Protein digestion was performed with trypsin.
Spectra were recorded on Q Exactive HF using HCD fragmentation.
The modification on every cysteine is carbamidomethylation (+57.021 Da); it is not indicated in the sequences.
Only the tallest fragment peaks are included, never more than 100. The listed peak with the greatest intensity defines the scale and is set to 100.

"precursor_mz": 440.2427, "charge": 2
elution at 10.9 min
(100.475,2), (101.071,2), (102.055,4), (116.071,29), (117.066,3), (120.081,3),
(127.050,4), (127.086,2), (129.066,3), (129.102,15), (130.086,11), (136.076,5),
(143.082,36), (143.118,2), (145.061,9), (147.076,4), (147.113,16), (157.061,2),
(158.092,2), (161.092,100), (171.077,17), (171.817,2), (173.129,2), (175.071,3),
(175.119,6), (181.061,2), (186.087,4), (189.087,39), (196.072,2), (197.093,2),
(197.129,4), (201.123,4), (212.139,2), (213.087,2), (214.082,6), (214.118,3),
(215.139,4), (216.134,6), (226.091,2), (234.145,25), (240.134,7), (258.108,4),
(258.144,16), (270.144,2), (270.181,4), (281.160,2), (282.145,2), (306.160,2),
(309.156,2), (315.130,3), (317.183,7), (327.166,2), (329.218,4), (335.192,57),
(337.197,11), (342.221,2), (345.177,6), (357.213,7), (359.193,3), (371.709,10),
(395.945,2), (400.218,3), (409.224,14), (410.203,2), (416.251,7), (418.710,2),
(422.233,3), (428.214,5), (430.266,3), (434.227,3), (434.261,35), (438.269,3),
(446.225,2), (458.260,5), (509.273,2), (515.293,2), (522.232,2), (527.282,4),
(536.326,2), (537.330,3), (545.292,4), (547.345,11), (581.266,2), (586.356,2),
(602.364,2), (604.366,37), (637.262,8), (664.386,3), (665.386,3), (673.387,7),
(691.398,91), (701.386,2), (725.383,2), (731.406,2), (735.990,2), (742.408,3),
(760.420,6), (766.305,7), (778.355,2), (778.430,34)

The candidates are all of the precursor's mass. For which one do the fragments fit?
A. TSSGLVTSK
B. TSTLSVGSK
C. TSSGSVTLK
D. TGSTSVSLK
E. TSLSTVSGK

Option A.

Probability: 99%
Fragment annotation:
117.066: internal SG-CO
127.050: internal SG-H2O
129.102: y_1-H2O
130.086: y_1-NH3
145.061: internal SG
147.076: internal SS-CO
147.113: y_1
157.061: internal SS-H2O
161.092: a_2
171.077: b_2-H2O
173.129: internal VT-CO
175.071: internal SS
189.087: b_2
201.123: internal VT
216.134: y_2-H2O
234.145: y_2
240.134: internal SGL-H2O
258.108: b_3-H2O
258.144: internal SGL
270.181: internal GLV
315.130: b_4-H2O
317.183: y_3-H2O
335.192: y_3
337.197: y_7-H2O 2+
345.177: internal SSGL
357.213: internal SGLV
416.251: y_4-H2O
428.214: b_5-H2O
434.261: y_4
446.225: b_5
527.282: b_6-H2O
545.292: b_6
547.345: y_5
586.356: y_6-H2O
604.366: y_6
673.387: y_7-H2O
691.398: y_7
760.420: y_8-H2O
778.430: y_8